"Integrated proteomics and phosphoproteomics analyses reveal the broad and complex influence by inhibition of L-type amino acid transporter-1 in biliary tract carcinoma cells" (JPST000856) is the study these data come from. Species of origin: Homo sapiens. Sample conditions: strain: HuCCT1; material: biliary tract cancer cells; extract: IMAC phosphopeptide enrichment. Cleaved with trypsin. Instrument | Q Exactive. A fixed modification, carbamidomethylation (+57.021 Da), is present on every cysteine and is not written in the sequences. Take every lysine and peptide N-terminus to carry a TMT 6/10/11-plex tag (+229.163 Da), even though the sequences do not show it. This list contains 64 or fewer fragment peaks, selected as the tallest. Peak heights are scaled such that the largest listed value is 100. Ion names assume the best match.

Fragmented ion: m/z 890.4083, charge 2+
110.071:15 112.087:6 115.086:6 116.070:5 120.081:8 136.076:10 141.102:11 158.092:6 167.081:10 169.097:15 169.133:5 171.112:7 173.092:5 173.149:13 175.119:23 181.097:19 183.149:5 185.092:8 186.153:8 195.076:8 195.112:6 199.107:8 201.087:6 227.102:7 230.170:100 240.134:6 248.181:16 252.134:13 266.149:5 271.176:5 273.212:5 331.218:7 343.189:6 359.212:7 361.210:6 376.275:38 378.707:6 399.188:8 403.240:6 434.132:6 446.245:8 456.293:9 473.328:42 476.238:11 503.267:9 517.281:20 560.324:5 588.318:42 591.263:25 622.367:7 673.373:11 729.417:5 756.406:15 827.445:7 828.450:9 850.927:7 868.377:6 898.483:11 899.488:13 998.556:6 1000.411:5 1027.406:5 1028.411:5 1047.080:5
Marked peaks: 376.275 [y1 +K], 473.328 [y2 +P], 361.210 [b1 +M], 476.238 [b2 +D], 591.263 [b3 +D], 1027.406 [b6 +FEC], 120.081 [imm(F)], 230.170 [cleaved tag], 1028.411 [b6 iso1]
Best candidate: MDDFECVT[Phospho]PK
Probability correct: 0.99
Mods: phosphorylation on T8
Elemental formula: C68[13C]8H121N14[15N]2O26PS2
Calculated mass: 1778.8026 Da
Bond coverage: 6 of 9
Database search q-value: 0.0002
Protein match: Spindle and kinetochore-associated protein 3 (SKA3, Q8IX90)
Observed mass: 1778.802 Da
Stretches of unproven order: F4-C6, V7-T8